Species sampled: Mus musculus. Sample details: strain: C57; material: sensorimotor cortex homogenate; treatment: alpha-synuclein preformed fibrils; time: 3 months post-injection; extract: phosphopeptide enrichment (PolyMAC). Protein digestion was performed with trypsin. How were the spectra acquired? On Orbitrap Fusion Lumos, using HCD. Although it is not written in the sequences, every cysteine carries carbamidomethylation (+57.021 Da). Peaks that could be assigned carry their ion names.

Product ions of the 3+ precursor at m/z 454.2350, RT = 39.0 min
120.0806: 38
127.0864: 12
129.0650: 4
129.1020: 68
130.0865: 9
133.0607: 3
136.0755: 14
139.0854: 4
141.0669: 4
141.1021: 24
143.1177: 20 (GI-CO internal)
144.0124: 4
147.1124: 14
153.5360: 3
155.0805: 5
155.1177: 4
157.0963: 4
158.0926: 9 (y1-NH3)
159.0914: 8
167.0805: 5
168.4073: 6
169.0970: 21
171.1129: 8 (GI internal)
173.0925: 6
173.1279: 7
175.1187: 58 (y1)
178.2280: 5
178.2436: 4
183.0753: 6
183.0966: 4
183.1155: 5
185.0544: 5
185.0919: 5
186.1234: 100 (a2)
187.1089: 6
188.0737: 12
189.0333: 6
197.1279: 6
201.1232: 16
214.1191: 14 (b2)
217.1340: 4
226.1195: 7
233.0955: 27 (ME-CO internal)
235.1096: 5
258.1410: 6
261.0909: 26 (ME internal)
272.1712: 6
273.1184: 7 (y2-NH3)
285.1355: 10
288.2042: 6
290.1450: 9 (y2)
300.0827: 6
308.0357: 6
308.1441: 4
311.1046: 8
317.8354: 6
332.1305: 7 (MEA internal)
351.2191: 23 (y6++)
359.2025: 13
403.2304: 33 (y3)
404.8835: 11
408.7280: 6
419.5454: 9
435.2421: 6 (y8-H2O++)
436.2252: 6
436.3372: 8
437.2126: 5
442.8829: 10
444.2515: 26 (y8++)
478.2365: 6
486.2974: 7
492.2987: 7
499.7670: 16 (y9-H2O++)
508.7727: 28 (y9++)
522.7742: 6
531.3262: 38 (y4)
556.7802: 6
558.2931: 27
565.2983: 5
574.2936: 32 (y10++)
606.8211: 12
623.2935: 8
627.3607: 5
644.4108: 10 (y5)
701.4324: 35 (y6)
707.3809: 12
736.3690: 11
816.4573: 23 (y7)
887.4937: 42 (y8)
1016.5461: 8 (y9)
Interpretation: NVMEADGIKLDR
Probability correct: 99%
Formula: C56H97N17O20S | Precursor error: +1.1 ppm | Matched intensity: 50% | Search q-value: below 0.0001 | Measured neutral mass: 1359.683 Da | Order taken from the database: N1-V2